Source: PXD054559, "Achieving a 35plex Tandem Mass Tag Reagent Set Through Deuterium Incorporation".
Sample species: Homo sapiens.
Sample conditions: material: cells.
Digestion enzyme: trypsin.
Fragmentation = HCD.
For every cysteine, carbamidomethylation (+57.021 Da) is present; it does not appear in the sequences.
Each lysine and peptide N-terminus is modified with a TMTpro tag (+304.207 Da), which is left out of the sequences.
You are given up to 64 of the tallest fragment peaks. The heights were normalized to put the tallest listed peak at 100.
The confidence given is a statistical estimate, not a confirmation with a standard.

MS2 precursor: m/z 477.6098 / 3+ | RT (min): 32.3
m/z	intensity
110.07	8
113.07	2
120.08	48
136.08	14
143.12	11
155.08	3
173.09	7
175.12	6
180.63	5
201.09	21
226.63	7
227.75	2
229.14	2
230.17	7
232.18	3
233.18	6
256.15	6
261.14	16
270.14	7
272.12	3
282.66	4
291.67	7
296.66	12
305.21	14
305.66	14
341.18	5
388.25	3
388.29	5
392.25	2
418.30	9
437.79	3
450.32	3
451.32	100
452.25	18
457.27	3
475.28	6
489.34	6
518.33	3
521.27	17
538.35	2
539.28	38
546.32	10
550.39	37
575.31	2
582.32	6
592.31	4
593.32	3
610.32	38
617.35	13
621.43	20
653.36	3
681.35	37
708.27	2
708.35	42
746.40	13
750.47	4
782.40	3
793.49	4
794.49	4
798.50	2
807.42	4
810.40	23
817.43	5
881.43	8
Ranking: {"M[Oxidation]SAAEAVK": 0.99}
PTMs: oxidation on M1 | Molecular formula: C49[13C]14H109N11[15N]4O19S | Backbone bonds with an ion: 7 of 7 | From protein: Desmoplakin (DSP, P15924) | Organism: Homo sapiens | Observed mass: 1429.808 Da
Fragment matches: 451.32: y1; 550.39: y2; 621.43: y3; 750.47: y4; 452.25: b1; 539.28: b2; 610.32: b3; 681.35: b4; 810.40: b5; 881.43: b6; 475.28: b2-CH4SO; 521.27: b2-H2O; 546.32: b3-CH4SO; 592.31: b3-H2O; 617.35: b4-CH4SO; 746.40: b5-CH4SO; 817.43: b6-CH4SO; 582.32: a3; 653.36: a4; 782.40: a5; 173.09: int AE-CO; 201.09: int AE; 272.12: int AAE; 305.21: cleaved tag